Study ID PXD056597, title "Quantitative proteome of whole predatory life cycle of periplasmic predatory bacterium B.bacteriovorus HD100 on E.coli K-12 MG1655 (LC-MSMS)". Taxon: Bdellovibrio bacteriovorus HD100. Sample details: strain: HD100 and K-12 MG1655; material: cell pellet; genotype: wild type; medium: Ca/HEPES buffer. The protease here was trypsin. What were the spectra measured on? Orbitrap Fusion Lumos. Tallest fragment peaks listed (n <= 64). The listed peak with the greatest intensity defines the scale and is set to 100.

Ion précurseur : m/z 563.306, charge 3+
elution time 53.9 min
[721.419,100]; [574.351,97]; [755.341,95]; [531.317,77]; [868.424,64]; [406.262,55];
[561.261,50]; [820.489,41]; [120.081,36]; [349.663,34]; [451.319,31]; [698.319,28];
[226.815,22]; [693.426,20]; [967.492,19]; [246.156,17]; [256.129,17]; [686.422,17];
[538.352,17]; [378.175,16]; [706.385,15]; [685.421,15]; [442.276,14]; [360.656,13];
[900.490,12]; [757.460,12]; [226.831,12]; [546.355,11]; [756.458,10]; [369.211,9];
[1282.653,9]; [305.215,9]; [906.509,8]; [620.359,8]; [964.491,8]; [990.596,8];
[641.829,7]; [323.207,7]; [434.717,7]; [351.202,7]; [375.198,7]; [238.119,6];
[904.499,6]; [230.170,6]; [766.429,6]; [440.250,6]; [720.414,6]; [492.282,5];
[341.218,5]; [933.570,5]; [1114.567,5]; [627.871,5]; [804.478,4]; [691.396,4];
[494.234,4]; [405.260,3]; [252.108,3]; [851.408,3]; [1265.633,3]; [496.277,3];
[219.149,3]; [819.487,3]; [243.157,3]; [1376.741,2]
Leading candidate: [+304.2071]-TPAFVIGHGEEAR
Estimated confidence: 99%
Modified residues: a TMTpro tag on the N-terminus
Elemental formula: C69[13C]7H119N19[15N]2O22
Theoretical neutral mass: 1686.9014 Da
Matched intensity: 65%
Bond coverage: 9 of 12
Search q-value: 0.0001
Protein match: AroE protein (aroE, Q6MMW5)
Location: 113-125
Residues the ladder does not order: P2-A3, G9-E10, A12-R13
Interpreted peaks: imm. F (120.081) | y(2) (246.156) | internal GHG (252.108) | whole tag (305.215) | y(6)(2+) (349.663) | y(3) (375.198) | y(7)(2+) (378.175) | b(1) (406.262) | y(8)(2+) (434.717) | a(3) (546.355) | y(5) (561.261) | b(3) (574.351) | y(12)(2+) (641.829) | a(4) (693.426) | y(6) (698.319) | b(4) (721.419) | y(7) (755.341) | b(5) (820.489) | y(8)-17 (851.408) | y(8) (868.424) | b(6) (933.570) | y(9) (967.492) | b(7) (990.596) | y(10) (1114.567) | y(12)-17 (1265.633) | y(12) (1282.653)